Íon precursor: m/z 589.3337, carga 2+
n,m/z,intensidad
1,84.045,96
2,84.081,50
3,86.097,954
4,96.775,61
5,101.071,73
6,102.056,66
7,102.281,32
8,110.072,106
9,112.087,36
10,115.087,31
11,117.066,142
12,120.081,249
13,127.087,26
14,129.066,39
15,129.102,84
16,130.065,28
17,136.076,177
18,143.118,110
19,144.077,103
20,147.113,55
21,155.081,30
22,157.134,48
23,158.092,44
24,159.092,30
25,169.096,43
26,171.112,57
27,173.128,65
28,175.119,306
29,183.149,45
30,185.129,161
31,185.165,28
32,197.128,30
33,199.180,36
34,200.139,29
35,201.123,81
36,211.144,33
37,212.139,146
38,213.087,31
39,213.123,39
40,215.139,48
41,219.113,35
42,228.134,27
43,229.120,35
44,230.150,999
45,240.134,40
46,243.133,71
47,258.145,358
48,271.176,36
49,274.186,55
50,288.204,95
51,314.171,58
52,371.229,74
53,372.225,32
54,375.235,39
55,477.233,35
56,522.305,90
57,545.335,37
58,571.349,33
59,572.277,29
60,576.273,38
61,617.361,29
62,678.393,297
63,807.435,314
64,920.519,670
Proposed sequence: [Carbamidomethyl]-SILEGVFSLR
How sure: likely, 65%
Measured neutral mass: 1176.653 Da
Fragment matches: imm. E-18 = 84.05; imm. L/I = 86.10; imm. E = 102.06; imm. R-17 = 112.09; a1 = 117.07; imm. F = 120.08; y1-17 = 158.09; int(SL-28) = 173.13; y1 = 175.12; int(SL) = 201.12; int(LE-28) = 215.14; a2 = 230.15; b2-18 = 240.13; int(LE) = 243.13; b2 = 258.15; y2-17 = 271.18; y2 = 288.20; b3 = 371.23; y3 = 375.24; y4 = 522.31; y6 = 678.39; y7 = 807.44; y8 = 920.52

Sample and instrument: Proteolysis: trypsin. Data were collected with HCD fragmentation on Q Exactive.